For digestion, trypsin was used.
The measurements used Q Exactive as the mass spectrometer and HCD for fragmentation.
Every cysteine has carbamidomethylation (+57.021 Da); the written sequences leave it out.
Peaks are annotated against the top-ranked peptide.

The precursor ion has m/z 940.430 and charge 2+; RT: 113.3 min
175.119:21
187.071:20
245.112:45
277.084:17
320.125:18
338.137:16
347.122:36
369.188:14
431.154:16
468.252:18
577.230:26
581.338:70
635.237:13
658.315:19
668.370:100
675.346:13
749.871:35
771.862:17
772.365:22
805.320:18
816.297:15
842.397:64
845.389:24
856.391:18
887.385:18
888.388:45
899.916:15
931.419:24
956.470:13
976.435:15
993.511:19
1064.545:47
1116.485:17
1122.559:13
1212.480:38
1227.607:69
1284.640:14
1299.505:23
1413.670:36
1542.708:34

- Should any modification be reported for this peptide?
  Yes. The peptide carries the following: oxidation on M16.

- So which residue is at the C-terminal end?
  A = alanine.

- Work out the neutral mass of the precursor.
  That works out to 1878.845 Da: (m/z − 1.00728) × 2.

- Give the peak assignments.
  - internal GE, 187.071
- internal EM[Oxidation], 277.084
- y(3)-H2O, 320.125
- y(3), 338.137
- b(3), 369.188
- b(4), 468.252
- b(5), 581.338
- y(6)-H2O, 635.237
- b(6), 668.370
- b(15)^2+, 771.862
- b(15)^2+ isotope, 772.365
- y(7), 816.297
- b(16)^2+, 845.389
- b(17)-NH3^2+, 887.385
- parent-H2O^2+, 931.419
- b(10), 993.511
- b(11), 1064.545
- y(12), 1212.480
- b(12), 1227.607
- b(13), 1284.640
- y(13), 1299.505
- b(14), 1413.670
- b(15), 1542.708

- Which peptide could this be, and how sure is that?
  RPDVISPGGNAYGEEM[Oxidation]TA
Confidence: very strong
Next best: none

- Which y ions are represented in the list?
  y3, y7, y12 and y13.

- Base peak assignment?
  Ion b(6) is the peak at m/z 668.370: the first 6 residues (RPDVIS), charge 1+.

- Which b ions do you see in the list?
  b3, b4, b5, b6, b10, b11, b12, b13, b14, b15 and b16.